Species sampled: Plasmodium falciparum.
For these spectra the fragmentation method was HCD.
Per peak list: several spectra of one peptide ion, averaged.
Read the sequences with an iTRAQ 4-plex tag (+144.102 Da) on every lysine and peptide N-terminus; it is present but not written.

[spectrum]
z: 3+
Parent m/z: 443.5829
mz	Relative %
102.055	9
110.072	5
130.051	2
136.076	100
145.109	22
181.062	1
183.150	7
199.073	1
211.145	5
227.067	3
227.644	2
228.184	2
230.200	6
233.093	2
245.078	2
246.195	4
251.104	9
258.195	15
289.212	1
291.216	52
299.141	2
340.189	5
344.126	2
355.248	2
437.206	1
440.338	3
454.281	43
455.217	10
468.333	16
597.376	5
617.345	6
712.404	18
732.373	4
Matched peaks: imm(E) 102.055; imm(Y) 136.076; tag ion 145.109; int PL-CO 183.150; int PL 211.145; int ED-H2O 227.067; y2^2 227.644; a1 230.200; int ED 245.078; b1 258.195; y1 291.216; int PLE 340.189; b2 355.248; a3 440.338; y2 454.281; int PLED 455.217; b3 468.333; b4 597.376; y3 617.345; b5 712.404; y4 732.373
Peptide call: LPLEDYYK
Certainty: 0.99
Also possible: none
Modifications: only the fixed ones; Calculated mass: 1327.7267 Da; Intensity explained: 91%; Cleavages seen: 7 of 7; Taxon: Plasmodium falciparum; Residues whose order the peaks leave open: none